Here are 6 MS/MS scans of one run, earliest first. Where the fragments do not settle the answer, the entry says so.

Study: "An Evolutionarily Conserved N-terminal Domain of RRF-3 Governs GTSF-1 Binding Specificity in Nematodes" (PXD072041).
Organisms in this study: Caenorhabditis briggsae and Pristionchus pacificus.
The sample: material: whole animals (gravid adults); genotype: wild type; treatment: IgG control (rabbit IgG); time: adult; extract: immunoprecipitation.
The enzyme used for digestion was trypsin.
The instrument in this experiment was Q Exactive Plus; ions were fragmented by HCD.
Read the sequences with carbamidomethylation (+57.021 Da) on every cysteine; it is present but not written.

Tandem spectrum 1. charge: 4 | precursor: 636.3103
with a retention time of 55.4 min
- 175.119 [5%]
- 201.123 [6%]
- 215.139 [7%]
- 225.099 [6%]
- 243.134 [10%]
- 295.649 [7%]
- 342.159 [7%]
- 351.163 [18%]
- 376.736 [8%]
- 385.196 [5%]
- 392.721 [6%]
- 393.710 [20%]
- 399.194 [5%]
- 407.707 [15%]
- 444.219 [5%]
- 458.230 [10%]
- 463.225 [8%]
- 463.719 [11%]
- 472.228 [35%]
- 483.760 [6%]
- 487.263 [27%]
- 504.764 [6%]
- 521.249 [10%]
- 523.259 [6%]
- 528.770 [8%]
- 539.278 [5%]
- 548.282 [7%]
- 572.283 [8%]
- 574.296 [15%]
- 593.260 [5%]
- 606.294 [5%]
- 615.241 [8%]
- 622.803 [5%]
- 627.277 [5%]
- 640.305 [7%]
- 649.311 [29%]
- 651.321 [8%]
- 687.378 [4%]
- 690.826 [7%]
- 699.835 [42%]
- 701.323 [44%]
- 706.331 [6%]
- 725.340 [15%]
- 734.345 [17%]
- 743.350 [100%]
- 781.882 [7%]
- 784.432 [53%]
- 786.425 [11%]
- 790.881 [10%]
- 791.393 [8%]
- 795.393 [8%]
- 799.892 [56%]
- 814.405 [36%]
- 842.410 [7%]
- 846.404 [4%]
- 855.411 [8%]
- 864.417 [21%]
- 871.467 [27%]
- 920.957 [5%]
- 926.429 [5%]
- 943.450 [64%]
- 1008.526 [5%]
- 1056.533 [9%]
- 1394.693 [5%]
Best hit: TGEREQLELSTSDSHSPLSPQSR picked at isotope +1 (99%)
Calculated monoisotopic mass: 2540.2103 Da
Explained intensity: 81%
Annotated peaks: 175.12 -> y1; 201.12 -> internal LS; 215.14 -> internal LE-CO; 225.10 -> internal SH; 243.13 -> internal LE; 342.16 -> b6-H2O²⁺; 351.16 -> b6²⁺; 392.72 -> y7²⁺; 399.19 -> b7-NH3²⁺; 407.71 -> b7²⁺; 444.22 -> b4; 463.23 -> b8-H2O²⁺; 463.72 -> b8-NH3²⁺; 472.23 -> b8²⁺; 487.26 -> y4; 504.76 -> y9²⁺; 528.77 -> b9²⁺; 539.28 -> y10-H2O²⁺; 548.28 -> y10²⁺; 572.28 -> b10²⁺; 574.30 -> y5; 640.31 -> y12-H2O²⁺; 649.31 -> y12²⁺; 687.38 -> y6; 690.83 -> y13-H2O²⁺; 699.84 -> y13²⁺; 701.32 -> b6; 734.35 -> y14-H2O²⁺; 743.35 -> y14²⁺; 784.43 -> y7; 790.88 -> y15-H2O²⁺; 799.89 -> y15²⁺; 814.41 -> b7; 855.41 -> y16-H2O²⁺; 864.42 -> y16²⁺; 871.47 -> y8; 920.96 -> y17²⁺; 926.43 -> b8-NH3; 943.45 -> b8; 1008.53 -> y9; 1056.53 -> b9

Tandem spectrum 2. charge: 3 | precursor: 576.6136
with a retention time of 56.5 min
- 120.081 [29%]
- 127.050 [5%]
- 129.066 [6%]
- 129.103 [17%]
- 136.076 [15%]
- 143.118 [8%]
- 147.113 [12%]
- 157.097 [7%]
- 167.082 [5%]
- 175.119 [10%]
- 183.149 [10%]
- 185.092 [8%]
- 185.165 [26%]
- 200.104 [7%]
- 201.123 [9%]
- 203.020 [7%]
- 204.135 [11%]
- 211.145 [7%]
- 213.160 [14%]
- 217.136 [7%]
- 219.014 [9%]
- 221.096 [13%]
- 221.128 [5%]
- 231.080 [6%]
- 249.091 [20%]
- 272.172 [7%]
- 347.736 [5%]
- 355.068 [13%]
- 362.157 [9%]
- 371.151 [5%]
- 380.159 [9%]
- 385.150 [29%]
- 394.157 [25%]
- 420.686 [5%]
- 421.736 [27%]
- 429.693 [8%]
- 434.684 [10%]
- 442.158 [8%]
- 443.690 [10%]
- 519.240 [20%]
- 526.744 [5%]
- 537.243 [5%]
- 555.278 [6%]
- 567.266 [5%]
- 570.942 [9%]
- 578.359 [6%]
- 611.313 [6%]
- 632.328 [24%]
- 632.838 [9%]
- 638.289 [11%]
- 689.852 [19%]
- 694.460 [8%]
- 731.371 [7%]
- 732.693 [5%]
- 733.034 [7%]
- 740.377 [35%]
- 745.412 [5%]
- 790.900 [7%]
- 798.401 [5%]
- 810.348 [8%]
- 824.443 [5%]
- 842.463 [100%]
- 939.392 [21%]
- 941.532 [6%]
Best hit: M(+15.99)TTN(+0.98)GQHVPLLGEEGK (80%) / M(+15.99)TTNGQ(+0.98)HVPLLGEEGK (5%)
Same sequence; the site is what is uncertain.
Annotated peaks for the leading candidate: 129.10 -> y1-H2O; 147.11 -> y1; 183.15 -> internal PL-CO; 185.09 -> b2-CH4SO; 204.14 -> y2; 211.15 -> internal PL; 221.10 -> a2; 231.08 -> b2-H2O; 249.09 -> b2; 385.15 -> b7-H2O²⁺; 394.16 -> b7²⁺; 421.74 -> y8²⁺; 434.68 -> b8-H2O²⁺; 443.69 -> b8²⁺; 519.24 -> y5; 555.28 -> parent-CH4SO³⁺; 570.94 -> parent-NH3³⁺; 632.33 -> y6; 689.85 -> y13²⁺; 731.37 -> y14-H2O²⁺; 740.38 -> y14²⁺; 745.41 -> y7; 790.90 -> y15²⁺; 842.46 -> y8; 941.53 -> y9

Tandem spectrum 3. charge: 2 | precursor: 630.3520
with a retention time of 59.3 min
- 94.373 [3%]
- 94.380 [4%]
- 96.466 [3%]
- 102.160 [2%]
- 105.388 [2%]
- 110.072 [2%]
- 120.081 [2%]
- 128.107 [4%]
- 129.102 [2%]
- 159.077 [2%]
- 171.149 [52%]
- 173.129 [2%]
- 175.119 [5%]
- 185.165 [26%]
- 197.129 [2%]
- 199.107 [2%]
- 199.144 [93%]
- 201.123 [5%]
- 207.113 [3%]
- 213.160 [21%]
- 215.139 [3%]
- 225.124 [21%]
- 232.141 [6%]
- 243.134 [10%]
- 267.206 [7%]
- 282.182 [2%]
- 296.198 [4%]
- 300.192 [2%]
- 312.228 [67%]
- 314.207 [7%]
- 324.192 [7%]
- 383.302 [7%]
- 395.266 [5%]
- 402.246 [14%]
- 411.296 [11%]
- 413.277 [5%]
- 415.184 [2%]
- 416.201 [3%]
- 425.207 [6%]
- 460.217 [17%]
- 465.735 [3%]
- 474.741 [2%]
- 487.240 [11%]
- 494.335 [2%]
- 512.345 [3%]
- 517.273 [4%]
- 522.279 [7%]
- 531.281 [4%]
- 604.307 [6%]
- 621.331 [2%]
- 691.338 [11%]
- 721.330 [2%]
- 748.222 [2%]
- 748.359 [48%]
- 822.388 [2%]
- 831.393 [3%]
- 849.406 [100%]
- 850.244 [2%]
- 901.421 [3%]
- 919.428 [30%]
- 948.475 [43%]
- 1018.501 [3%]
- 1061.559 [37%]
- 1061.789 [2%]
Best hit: VVIVTGSSN(+0.98)GIGR (98%)
Calculated monoisotopic mass: 1258.6881 Da
Explained intensity: 79%
Annotated peaks: 159.08 -> internal TG; 171.15 -> a2; 173.13 -> internal VT-CO; 175.12 -> y1; 185.17 -> internal VI-CO; 199.14 -> b2; 201.12 -> internal VT; 213.16 -> internal VI; 232.14 -> y2; 296.20 -> internal IVT-H2O; 312.23 -> b3; 314.21 -> internal IVT; 383.30 -> a4; 402.25 -> y4; 411.30 -> b4; 413.28 -> internal VIVT; 416.20 -> y9-H2O²⁺; 425.21 -> y9²⁺; 465.74 -> y10-H2O²⁺; 474.74 -> y10²⁺; 494.34 -> b5-H2O; 512.35 -> b5; 517.27 -> y5; 522.28 -> y11-H2O²⁺; 531.28 -> y11²⁺; 604.31 -> y6; 691.34 -> y7; 748.36 -> y8; 831.39 -> y9-H2O; 849.41 -> y9; 948.48 -> y10; 1061.56 -> y11

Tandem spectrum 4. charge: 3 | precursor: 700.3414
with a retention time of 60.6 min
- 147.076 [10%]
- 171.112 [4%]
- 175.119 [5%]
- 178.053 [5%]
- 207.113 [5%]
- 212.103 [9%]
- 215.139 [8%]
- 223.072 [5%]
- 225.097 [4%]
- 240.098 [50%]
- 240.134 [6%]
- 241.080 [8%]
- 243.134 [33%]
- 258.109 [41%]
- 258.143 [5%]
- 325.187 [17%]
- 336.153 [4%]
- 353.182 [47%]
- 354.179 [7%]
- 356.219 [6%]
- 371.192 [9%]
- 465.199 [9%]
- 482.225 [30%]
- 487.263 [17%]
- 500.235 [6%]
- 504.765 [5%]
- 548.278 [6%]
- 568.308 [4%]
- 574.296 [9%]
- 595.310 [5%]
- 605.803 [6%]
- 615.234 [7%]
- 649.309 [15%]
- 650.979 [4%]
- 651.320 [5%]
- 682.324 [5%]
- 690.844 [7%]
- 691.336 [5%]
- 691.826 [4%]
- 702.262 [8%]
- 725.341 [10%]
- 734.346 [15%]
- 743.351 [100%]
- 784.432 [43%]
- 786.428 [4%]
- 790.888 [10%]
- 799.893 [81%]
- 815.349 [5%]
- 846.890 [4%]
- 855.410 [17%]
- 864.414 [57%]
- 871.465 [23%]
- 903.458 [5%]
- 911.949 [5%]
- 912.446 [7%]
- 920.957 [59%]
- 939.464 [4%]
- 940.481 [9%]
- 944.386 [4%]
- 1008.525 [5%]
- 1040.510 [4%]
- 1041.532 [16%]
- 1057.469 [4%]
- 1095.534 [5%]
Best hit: EQLELSTSDSHSPLSPQSR picked at isotope +1 (99%)
Calculated monoisotopic mass: 2096.9974 Da
Explained intensity: 77%
Annotated peaks: 175.12 -> y1; 215.14 -> internal LE-CO; 225.10 -> internal SH; 240.10 -> b2-H2O; 241.08 -> b2-NH3; 243.13 -> internal LE; 258.11 -> b2; 353.18 -> b3-H2O; 356.22 -> internal LEL; 371.19 -> b3; 482.23 -> b4-H2O; 487.26 -> y4; 500.24 -> b4; 504.77 -> y9²⁺; 548.28 -> y10²⁺; 574.30 -> y5; 595.31 -> b5-H2O; 649.31 -> y12²⁺; 734.35 -> y14-H2O²⁺; 743.35 -> y14²⁺; 784.43 -> y7; 790.89 -> y15-H2O²⁺; 799.89 -> y15²⁺; 855.41 -> y16-H2O²⁺; 864.41 -> y16²⁺; 871.47 -> y8; 911.95 -> y17-H2O²⁺; 912.45 -> y17-NH3²⁺; 920.96 -> y17²⁺; 1008.53 -> y9

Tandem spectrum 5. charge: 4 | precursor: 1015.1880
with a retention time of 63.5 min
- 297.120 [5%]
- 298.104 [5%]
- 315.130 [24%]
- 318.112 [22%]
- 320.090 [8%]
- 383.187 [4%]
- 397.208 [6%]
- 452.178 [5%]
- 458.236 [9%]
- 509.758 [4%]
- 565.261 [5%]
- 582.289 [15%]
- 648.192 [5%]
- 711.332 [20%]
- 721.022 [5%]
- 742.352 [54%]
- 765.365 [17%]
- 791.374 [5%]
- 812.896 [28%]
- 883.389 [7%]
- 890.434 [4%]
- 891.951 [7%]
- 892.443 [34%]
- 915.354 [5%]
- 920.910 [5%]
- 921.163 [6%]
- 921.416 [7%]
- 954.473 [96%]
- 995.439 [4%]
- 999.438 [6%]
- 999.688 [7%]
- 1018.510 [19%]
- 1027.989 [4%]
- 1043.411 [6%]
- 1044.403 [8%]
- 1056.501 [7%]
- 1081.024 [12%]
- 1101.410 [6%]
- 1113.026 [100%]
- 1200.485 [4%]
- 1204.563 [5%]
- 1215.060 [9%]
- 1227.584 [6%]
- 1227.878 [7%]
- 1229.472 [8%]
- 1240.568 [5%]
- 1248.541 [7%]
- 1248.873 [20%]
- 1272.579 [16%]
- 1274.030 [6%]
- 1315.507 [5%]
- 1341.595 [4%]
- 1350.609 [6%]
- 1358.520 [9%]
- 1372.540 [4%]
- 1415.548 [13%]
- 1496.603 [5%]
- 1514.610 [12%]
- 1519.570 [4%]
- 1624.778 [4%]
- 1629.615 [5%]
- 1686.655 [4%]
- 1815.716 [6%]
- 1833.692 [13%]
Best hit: unknown

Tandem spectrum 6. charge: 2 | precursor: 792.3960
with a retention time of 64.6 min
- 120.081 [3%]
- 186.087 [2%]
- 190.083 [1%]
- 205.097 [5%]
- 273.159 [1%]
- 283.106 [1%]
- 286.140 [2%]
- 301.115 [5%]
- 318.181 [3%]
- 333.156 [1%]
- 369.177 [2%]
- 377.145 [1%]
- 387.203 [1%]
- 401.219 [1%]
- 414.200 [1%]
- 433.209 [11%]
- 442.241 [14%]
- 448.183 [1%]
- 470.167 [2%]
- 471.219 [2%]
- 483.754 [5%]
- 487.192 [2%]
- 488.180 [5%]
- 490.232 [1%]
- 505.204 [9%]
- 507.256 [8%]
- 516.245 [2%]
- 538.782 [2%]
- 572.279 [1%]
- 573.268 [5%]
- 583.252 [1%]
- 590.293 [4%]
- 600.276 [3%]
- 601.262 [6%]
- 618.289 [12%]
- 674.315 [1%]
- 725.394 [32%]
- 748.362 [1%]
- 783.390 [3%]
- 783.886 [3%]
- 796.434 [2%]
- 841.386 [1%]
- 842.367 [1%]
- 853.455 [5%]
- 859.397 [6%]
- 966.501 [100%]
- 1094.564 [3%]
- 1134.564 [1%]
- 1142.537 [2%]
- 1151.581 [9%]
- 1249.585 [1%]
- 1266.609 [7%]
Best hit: FGIDGQP(+15.99)GAP(+15.99)GLP(+15.99)GPR (70%)
Annotated peaks: 120.08 -> F immonium; 186.09 -> internal GQ; 205.10 -> b2; 286.14 -> internal GID; 301.12 -> internal DGQ; 318.18 -> b3; 414.20 -> internal IDGQ; 433.21 -> b4; 442.24 -> y4; 483.75 -> y10²⁺; 490.23 -> b5; 590.29 -> a6; 600.28 -> b6-H2O; 601.26 -> b6-NH3; 618.29 -> b6; 725.39 -> y7; 783.39 -> parent-H2O²⁺; 783.89 -> parent-NH3²⁺; 796.43 -> y8; 841.39 -> b9-H2O; 842.37 -> b9-NH3; 853.46 -> y9; 859.40 -> b9; 966.50 -> y10; 1094.56 -> y11; 1134.56 -> y12-NH3; 1151.58 -> y12; 1249.59 -> y13-NH3; 1266.61 -> y13